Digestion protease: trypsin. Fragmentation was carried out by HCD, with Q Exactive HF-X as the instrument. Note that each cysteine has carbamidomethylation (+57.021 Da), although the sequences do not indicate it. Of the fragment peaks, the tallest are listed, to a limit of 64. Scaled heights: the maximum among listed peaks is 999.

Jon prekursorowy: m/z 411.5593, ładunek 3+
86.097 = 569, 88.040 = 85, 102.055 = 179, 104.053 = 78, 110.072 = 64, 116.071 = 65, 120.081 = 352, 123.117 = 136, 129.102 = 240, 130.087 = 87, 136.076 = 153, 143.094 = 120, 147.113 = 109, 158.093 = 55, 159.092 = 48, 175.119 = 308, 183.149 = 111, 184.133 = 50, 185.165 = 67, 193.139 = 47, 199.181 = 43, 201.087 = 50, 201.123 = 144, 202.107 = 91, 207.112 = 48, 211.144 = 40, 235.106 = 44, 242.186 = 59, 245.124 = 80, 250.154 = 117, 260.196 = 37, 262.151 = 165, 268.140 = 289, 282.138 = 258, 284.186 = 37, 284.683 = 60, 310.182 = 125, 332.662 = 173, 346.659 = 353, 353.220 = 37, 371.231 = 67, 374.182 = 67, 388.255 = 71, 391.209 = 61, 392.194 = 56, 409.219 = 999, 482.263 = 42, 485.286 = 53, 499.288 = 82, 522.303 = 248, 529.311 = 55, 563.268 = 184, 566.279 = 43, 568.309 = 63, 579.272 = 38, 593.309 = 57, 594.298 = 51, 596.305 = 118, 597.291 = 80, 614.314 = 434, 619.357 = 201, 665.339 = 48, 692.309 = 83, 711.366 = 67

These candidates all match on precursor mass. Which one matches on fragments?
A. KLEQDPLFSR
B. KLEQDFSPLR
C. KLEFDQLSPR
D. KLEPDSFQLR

Answer: A
Matching the b and y ions to the spectrum gives 11 for A, 7 for B, 3 for C and 3 for D.

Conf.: near certain
Fragment annotation:
86.097	immonium L/I
88.040	immonium D
102.055	immonium E
120.081	immonium F
158.093	y1-NH3
175.119	y1
183.149	int PL-CO
207.112	int FS-CO
211.144	int PL
235.106	int FS
242.186	b2
245.124	y2-NH3
262.151	y2
310.182	y5++
353.220	b3-H2O
371.231	b3
391.209	y3-H2O
392.194	y3-NH3
409.219	y3
482.263	b4-NH3
499.288	b4
522.303	y4
596.305	b5-H2O
597.291	b5-NH3
614.314	b5
619.357	y5
711.366	b6